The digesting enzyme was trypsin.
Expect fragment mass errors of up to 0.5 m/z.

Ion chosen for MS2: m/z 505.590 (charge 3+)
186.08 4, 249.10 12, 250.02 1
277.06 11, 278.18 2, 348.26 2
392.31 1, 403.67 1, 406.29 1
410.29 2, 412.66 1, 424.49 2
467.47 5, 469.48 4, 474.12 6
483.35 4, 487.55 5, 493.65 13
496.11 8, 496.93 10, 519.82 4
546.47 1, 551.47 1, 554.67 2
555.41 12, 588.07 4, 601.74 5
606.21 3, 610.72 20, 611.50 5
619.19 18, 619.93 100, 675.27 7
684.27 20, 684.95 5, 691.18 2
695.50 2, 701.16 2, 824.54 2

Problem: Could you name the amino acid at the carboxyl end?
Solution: Lysine, K.

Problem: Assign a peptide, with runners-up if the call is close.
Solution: FEEATIETDK(+8.01)TSK(+8.01) (confidence 99%)

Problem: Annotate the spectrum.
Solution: y6 = 695.50; y7 = 824.54; y8++ = 469.48; y9++ = 519.82; y10++ = 555.41; y11++ = 619.93; y12++ = 684.27; b2 = 277.06; y11-H2O++ = 610.72; a2 = 249.10

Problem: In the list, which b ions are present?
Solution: b2.

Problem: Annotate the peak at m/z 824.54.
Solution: The annotation at m/z 824.54 is y7, which stands for the last 7 residues (ETDKTSK), charge 1+.

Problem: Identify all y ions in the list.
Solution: y6, y7, y8, y9, y10, y11 and y12.